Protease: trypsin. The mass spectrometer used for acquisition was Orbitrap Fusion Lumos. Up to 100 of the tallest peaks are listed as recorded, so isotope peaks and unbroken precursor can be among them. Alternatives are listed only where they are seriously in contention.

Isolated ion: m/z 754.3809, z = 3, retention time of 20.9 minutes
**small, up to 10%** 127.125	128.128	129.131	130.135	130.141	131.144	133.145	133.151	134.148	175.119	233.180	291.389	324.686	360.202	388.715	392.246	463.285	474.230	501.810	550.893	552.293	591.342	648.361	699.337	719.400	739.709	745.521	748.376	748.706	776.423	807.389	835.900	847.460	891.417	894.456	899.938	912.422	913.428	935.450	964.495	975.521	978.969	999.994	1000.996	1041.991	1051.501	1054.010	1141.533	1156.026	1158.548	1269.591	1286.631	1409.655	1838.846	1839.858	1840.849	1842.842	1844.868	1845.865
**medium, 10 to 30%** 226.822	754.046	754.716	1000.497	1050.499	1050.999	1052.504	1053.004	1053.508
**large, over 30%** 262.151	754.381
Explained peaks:
127.125	tag reporter
128.128	tag reporter
129.131	tag reporter
130.135	tag reporter
130.141	tag reporter
131.144	tag reporter
133.145	tag reporter
133.151	tag reporter
134.148	tag reporter
175.119	y1
262.151	y2
392.246	b1
463.285	b2
474.230	y4
591.342	b3
648.361	b4
719.400	b5
748.376	prec-H2O(3+)
748.706	prec-H2O(3+) M+1
754.381	prec(3+)
754.716	prec(3+) M+1
776.423	b6
807.389	y16(2+)
835.900	y17(2+)
847.460	b7
891.417	y18-NH3(2+)
894.456	b16(2+)
899.938	y18(2+)
912.422	y9-NH3
913.428	y9-NH3 M+1
935.450	y19(2+)
975.521	b8
1000.497	b18(2+)
1000.996	b18(2+) M+1
1141.533	y11-NH3
1269.591	y12-NH3
1286.631	y12
Putative peptide: [TMTpro]-SAQGAGAQQTQGGGQRPDSR (confidence 99%)
Modifications: a TMTpro tag on the N-terminus
Theoretical neutral mass: 2260.1229 Da
Precursor mass error: -0.9 ppm
Share of listed intensity explained: 60%
Bond coverage: 11 of 19
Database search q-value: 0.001
From protein: ATP-dependent RNA helicase (rhlB, Q6MHS8)
Protein's organism: Bdellovibrio bacteriovorus
Neutral mass: 2260.121 Da